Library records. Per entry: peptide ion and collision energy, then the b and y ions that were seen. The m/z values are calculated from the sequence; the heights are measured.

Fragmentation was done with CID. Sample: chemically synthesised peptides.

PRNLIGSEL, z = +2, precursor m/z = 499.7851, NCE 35
254.161(3) [b2],
261.145(7) [y2],
348.177(4) [y3],
368.204(5) [b3],
369.716(16) [b7 2+],
405.198(22) [y4],
434.238(100) [b8 2+],
481.288(38) [b4],
518.282(10) [y5],
594.372(86) [b5],
631.366(1) [y6],
651.394(15) [b6],
738.426(25) [b7],
745.409(3) [y7],
867.468(20) [b8]

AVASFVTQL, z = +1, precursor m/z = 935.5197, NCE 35
329.182(1) [b4],
361.208(5) [y3],
460.277(7) [y4],
476.250(20) [b5],
575.319(57) [b6],
607.345(7) [y5],
676.366(35) [b7],
694.377(11) [y6],
765.414(13) [y7],
804.425(100) [b8]

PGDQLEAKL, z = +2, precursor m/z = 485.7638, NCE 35
155.081(9) [b2],
260.197(29) [y2],
270.108(56) [b3],
287.184(5) [y5 2+],
331.234(79) [y3],
398.167(35) [b4],
420.217(26) [b8 2+],
460.277(24) [y4],
511.251(31) [b5],
573.361(22) [y5],
640.294(98) [b6],
701.419(20) [y6],
711.331(100) [b7],
816.446(19) [y7],
839.426(36) [b8],
873.468(35) [y8]

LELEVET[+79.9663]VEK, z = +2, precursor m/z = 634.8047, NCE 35
243.134(59) [b2],
276.155(26) [y2],
343.144(17) [y5 2+],
356.218(38) [b3],
375.224(36) [y3],
392.678(25) [y6 2+],
457.199(17) [y7 2+],
485.261(42) [b4],
513.741(68) [y8 2+],
556.238(48) [y4],
578.263(50) [y9 2+],
584.329(54) [b5],
685.280(43) [y5],
713.372(17) [b6],
784.349(59) [y6],
894.386(12) [b7],
913.391(45) [y7],
993.454(9) [b8],
1026.475(100) [y8],
1122.497(24) [b9],
1155.518(7) [y9]

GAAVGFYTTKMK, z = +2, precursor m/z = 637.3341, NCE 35
200.103(10) [b3],
278.153(6) [y2],
299.171(5) [b4],
356.193(3) [b5],
406.248(3) [y3],
459.741(2) [y7 2+],
488.252(10) [y8 2+],
503.261(5) [b6],
507.296(6) [y4],
537.786(37) [y9 2+],
564.281(1) [b11 2+],
573.305(30) [y10 2+],
608.344(20) [y5],
666.325(2) [b7],
767.372(2) [b8],
771.407(32) [y6],
868.420(2) [b9],
918.475(23) [y7],
975.497(100) [y8],
996.515(4) [b10],
1074.565(10) [y9],
1127.555(10) [b11],
1145.602(5) [y10]

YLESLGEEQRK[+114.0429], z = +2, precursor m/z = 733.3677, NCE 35
277.155(27) [b2],
406.197(15) [b3],
417.257(2) [y2],
530.773(19) [y8 2+],
545.315(3) [y3],
595.294(79) [y9 2+],
603.293(2) [b10 2+],
651.836(19) [y10 2+],
674.358(2) [y4],
803.401(1) [y5],
1060.538(100) [y8],
1189.581(32) [y9]

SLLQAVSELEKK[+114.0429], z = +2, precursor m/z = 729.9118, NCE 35
261.156(3) [y1],
314.207(7) [b3],
389.251(22) [y2],
424.230(4) [y6 2+],
442.266(5) [b4],
473.764(2) [y7 2+],
509.282(3) [y8 2+],
513.303(17) [b5],
518.293(19) [y3],
573.312(11) [y9 2+],
599.838(6) [b11 2+],
612.372(22) [b6],
629.854(39) [y10 2+],
631.377(23) [y4],
686.396(12) [y11 2+],
699.404(11) [b7],
760.420(23) [y5],
828.446(7) [b8],
847.452(100) [y6],
941.530(6) [b9],
946.520(56) [y7],
1017.557(49) [y8],
1070.573(7) [b10],
1145.616(17) [y9],
1198.668(2) [b11],
1258.700(3) [y10]

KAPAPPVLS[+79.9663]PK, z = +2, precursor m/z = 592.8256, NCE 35
200.139(8) [b2],
233.145(13) [b5 2+],
244.166(11) [y2],
297.192(3) [b3],
312.162(1) [y5 2+],
331.205(5) [b7 2+],
360.688(3) [y6 2+],
368.229(15) [b4],
387.747(3) [b8 2+],
409.215(48) [y7 2+],
411.164(4) [y3],
444.733(36) [y8 2+],
465.282(4) [b5],
471.246(3) [b9 2+],
493.260(100) [y9 2+],
519.773(3) [b10 2+],
524.248(7) [y4],
528.778(50) [y10 2+],
562.335(3) [b6],
623.316(2) [y5],
661.403(7) [b7],
720.369(7) [y6],
774.487(3) [b8],
817.422(59) [y7],
888.459(9) [y8],
941.486(2) [b9],
985.512(46) [y9],
1038.538(4) [b10],
1056.549(15) [y10]

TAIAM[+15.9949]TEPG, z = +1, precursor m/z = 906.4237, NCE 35
504.249(3) [b5],
550.218(1) [y5],
605.296(4) [b6],
621.255(9) [y6],
734.339(100) [y7],
831.392(4) [b8]

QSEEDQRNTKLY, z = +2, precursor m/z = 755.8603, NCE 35
295.165(6) [y2],
345.140(3) [b3],
423.260(6) [y3],
461.759(16) [y7 2+],
474.183(1) [b4],
494.210(1) [b8 2+],
519.272(5) [y8 2+],
524.308(4) [y4],
544.734(3) [b9 2+],
583.794(5) [y9 2+],
589.210(13) [b5],
608.781(22) [b10 2+],
638.351(13) [y5],
648.315(20) [y10 2+],
665.323(100) [b11 2+],
691.831(3) [y11 2+],
717.269(1) [b6],
794.452(4) [y6],
873.370(3) [b7],
922.510(49) [y7],
987.413(4) [b8],
1037.537(6) [y8],
1088.460(13) [b9],
1166.580(4) [y9],
1216.555(5) [b10],
1295.623(3) [y10]